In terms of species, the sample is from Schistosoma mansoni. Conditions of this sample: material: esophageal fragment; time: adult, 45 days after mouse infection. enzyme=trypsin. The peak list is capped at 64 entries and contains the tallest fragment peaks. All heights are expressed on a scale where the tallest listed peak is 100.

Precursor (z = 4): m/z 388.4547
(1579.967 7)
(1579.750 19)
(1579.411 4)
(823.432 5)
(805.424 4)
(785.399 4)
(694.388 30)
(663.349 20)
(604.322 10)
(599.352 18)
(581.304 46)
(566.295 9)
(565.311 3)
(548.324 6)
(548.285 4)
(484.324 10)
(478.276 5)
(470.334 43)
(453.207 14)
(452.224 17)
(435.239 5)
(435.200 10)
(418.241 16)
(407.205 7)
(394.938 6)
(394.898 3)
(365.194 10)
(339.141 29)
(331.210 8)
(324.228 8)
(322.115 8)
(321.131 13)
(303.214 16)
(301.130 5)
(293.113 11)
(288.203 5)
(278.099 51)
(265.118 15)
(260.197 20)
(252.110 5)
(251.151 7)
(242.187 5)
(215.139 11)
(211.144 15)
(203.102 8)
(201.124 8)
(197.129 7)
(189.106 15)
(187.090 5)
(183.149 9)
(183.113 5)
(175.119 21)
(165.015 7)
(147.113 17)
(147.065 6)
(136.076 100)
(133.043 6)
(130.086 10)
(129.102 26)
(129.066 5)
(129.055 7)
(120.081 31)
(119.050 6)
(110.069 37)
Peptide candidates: {"SNHLIYEIYDRK": 0.99}
Modified residues: none
Elemental formula: C70H107N19O21
Monoisotopic mass: 1549.7889 Da
Mass error: +0.5 ppm
Explained intensity: 49%
Bonds covered: 9 of 11
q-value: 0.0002
Protein's organism: Schistosoma mansoni
Neutral mass: 1549.790 Da
Peaks accounted for: 110.069 imm(H); 129.102 y1-H2O; 130.086 y1-NH3; 136.076 imm(Y); 147.113 y1; 251.151 internal HL; 252.110 internal NH; 265.118 internal YE-CO; 293.113 internal YE; 303.214 y2; 321.131 b3-H2O; 322.115 b3-NH3; 339.141 b3; 365.194 internal NHL; 418.241 y3; 435.200 b4-NH3; 452.224 b4; 478.276 internal NHLI; 548.285 b5-NH3; 565.311 b5; 581.304 y4; 694.388 y5; 805.424 y6-H2O; 823.432 y6